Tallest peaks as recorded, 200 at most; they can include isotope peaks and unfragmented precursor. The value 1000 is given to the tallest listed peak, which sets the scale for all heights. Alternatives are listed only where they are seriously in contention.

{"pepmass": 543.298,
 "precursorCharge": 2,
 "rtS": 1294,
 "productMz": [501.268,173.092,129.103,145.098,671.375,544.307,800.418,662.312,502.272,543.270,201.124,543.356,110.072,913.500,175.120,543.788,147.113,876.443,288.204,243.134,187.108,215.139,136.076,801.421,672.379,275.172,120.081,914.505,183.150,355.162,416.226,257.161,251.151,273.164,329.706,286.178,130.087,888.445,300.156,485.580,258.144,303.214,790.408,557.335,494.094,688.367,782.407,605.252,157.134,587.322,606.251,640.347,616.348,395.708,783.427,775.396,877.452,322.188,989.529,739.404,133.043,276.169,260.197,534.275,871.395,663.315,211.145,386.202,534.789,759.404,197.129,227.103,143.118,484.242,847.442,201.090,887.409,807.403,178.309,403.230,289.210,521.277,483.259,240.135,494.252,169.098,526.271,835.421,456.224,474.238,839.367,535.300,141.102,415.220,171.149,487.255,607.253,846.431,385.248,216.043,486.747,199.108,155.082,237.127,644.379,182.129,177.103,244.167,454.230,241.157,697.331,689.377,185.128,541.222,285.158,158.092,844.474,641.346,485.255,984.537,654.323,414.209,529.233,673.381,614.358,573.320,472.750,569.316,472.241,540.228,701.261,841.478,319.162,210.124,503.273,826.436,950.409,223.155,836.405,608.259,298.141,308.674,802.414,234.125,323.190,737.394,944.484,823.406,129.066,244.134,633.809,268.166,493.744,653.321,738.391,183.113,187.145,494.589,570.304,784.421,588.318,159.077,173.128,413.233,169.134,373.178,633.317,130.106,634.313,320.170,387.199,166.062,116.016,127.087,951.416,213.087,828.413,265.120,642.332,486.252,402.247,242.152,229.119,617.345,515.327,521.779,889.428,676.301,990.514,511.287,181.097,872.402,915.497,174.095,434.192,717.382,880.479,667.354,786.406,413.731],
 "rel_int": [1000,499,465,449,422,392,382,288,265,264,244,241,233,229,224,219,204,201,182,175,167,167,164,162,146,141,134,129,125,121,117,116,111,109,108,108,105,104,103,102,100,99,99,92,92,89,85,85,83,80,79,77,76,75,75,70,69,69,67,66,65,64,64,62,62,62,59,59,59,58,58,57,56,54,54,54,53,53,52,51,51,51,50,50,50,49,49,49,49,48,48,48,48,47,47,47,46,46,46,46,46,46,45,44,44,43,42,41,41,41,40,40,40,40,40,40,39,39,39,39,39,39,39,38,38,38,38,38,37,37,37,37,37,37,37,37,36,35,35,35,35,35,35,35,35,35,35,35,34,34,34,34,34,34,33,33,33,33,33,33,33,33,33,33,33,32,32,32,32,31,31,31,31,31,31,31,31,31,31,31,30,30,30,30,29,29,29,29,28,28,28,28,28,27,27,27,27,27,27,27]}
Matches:
- TALEGIPEQK, firm
Molecular formula: C47H80N12O17
Theoretical neutral mass: 1084.5764 Da
Explained intensity: 36%
Cleavages seen: 8 of 9
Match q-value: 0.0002
Neutral mass: 1084.581 Da
Residues the ladder does not order: P7-E8
Labelled peaks: 129.10 -> y1-H2O; 130.09 -> y1-NH3; 130.11 -> y1-H2O 13C; 145.10 -> a2; 147.11 -> y1; 155.08 -> b2-H2O; 173.09 -> b2; 174.10 -> b2 13C; 257.16 -> y2-H2O; 258.14 -> y2-NH3; 268.17 -> b3-H2O; 275.17 -> y2; 286.18 -> b3; 300.16 -> int. LEG; 355.16 -> int. PEQ; 386.20 -> y3-H2O; 415.22 -> b4; 454.23 -> b5-H2O; 472.24 -> b5; 483.26 -> y4-H2O; 484.24 -> y4-NH3; 501.27 -> y4; 502.27 -> y4 13C; 503.27 -> y4 13C2; 534.79 -> precursor-NH3++; 614.36 -> y5; 671.38 -> y6; 672.38 -> y6 13C; 673.38 -> y6 13C2; 782.41 -> y7-H2O; 800.42 -> y7; 801.42 -> y7 13C; 913.50 -> y8; 914.51 -> y8 13C; 984.54 -> y9
Probable second peptide in the scan: ALHYFSDDAGNDGDK (3+, m/z 542.24): 185.13 -> b2; 319.16 -> y3; 322.19 -> b3; 434.19 -> y4; 485.26 -> b4; 605.25 -> y6

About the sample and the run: Peptides were generated by digestion with trypsin. Instrument: Orbitrap Fusion Lumos; fragmentation: HCD.